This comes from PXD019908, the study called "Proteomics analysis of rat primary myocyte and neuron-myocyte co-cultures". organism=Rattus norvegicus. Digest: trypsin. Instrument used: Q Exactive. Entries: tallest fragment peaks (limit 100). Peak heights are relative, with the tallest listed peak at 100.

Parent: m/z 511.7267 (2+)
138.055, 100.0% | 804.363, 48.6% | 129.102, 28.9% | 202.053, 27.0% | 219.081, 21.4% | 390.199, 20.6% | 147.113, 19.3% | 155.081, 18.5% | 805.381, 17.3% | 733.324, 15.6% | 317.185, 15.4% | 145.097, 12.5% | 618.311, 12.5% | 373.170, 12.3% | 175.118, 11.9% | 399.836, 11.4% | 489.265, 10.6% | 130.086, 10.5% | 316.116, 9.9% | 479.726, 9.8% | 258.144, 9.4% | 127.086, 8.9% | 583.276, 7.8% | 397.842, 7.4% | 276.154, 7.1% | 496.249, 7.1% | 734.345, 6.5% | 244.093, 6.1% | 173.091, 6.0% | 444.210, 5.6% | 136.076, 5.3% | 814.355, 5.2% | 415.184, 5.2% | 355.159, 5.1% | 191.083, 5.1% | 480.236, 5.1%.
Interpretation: AM(+15.99)ADEVNEK, probability 0.99
PTMs: oxidation on M2 | Chemical formula: C40H67N11O18S | Calculated mass: 1021.4386 Da | Bonds covered: 7 of 8
Interpreted peaks: {"y1": 147.113, "y2": 276.154, "y3": 390.199, "y4": 489.265, "y5": 618.311, "y6": 733.324, "y7": 804.363, "b2": 219.081, "y1-H2O": 129.102, "y1-NH3": 130.086, "y2-H2O": 258.144, "y3-NH3": 373.170, "b2-CH4SO": 155.081, "a2": 191.083, "prec-CH4SO²⁺": 479.726, "internal ADE": 316.116, "internal ADEV": 415.184}